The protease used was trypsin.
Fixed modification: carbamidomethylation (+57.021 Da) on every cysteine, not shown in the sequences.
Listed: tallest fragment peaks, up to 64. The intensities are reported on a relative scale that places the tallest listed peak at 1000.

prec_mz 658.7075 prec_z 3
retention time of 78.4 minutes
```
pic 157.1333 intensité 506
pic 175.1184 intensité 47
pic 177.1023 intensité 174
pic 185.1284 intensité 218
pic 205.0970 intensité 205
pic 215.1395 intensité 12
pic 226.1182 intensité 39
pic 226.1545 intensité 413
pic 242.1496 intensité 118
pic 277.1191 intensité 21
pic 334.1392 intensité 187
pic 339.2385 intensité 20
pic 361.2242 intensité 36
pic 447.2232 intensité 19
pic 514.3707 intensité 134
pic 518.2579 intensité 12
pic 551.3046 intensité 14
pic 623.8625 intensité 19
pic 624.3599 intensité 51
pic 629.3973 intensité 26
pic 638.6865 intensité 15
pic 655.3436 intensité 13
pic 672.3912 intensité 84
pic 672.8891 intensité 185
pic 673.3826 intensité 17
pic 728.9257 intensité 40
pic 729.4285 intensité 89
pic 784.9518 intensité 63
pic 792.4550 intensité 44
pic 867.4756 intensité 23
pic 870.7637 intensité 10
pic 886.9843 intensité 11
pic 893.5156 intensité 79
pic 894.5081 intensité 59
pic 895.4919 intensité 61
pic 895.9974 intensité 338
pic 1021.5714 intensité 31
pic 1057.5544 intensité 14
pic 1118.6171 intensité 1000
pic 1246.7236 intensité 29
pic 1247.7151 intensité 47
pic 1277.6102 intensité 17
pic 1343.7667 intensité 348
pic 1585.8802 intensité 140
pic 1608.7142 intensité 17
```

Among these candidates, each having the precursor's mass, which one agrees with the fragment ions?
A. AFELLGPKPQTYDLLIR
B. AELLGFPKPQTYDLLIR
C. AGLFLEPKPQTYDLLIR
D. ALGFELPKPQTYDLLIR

Answer: D

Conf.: 99%
Marked peaks: 175.1184 [y1], 514.3707 [y4], 629.3973 [y5], 792.4550 [y6], 893.5156 [y7], 1021.5714 [y8], 1118.6171 [y9], 1246.7236 [y10], 623.8625 [y10^2], 1343.7667 [y11], 672.3912 [y11^2], 728.9257 [y12^2], 1585.8802 [y13], 895.4919 [y15^2], 185.1284 [b2], 242.1496 [b3], 518.2579 [b5], 551.3046 [y9-17^2], 784.9518 [y13-17^2], 886.9843 [y15-17^2], 157.1333 [a2], 177.1023 [internal-GF-28], 205.0970 [internal-GF], 226.1182 [internal-PQ], 226.1545 [internal-PK], 277.1191 [internal-FE], 334.1392 [internal-GFE], 339.2385 [internal-LPK], 447.2232 [internal-LGFE]